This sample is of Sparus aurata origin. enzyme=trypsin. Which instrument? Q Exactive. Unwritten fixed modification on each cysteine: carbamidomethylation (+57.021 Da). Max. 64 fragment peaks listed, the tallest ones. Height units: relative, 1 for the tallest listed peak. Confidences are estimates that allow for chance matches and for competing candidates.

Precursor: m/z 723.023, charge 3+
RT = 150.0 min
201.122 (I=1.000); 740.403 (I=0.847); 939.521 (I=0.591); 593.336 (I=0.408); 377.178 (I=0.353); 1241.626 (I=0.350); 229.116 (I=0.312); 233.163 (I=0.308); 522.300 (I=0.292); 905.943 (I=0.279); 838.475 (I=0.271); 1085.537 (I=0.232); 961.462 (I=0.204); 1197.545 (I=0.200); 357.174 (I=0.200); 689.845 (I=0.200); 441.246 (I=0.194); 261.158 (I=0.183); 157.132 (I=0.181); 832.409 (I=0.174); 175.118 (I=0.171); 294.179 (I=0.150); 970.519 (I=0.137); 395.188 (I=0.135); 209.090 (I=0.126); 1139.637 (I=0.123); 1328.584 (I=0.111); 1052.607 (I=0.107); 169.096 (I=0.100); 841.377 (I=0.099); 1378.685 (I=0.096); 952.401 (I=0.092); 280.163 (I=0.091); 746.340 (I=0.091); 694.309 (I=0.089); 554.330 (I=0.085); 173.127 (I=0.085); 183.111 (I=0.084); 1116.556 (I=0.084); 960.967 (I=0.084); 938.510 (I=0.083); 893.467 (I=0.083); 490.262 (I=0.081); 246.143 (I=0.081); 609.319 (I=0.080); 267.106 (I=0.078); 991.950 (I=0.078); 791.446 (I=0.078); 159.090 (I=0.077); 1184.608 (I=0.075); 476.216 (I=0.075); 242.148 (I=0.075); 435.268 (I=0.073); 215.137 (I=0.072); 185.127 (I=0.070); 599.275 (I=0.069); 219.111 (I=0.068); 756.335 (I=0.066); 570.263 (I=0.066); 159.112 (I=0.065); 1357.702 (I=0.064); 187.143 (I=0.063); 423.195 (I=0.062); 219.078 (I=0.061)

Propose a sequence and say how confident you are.
DLQFGVEHGVDMVFASFIR
Certainty: 0.99
Other contenders: none

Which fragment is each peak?
y1 (175.118); y3 (435.268); y4 (522.300); y5 (593.336); y6 (740.403); y8 (970.519); y9 (1085.537); y10 (1184.608); y11 (1241.626); y12 (1378.685); y12++ (689.845); y15++ (832.409); y16++ (905.943); b2 (229.116); b3 (357.174); b11 (1197.545); b11++ (599.275); b12 (1328.584); y17-H2O++ (960.967); y17-NH3++ (961.462); a2 (201.122); int FA (219.111); int FI-CO (233.163); int LQ (242.148); int FI (261.158); int EH (267.106); int GVEH (423.195)

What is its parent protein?
Pyruvate kinase (PKM, A0A671VPU6), residues 293 to 311 (shared; other genes: 1).

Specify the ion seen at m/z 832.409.
The peak at m/z 832.409 comes from y15++, that is, the last 15 residues (GVEHGVDMVFASFIR), charge 2+.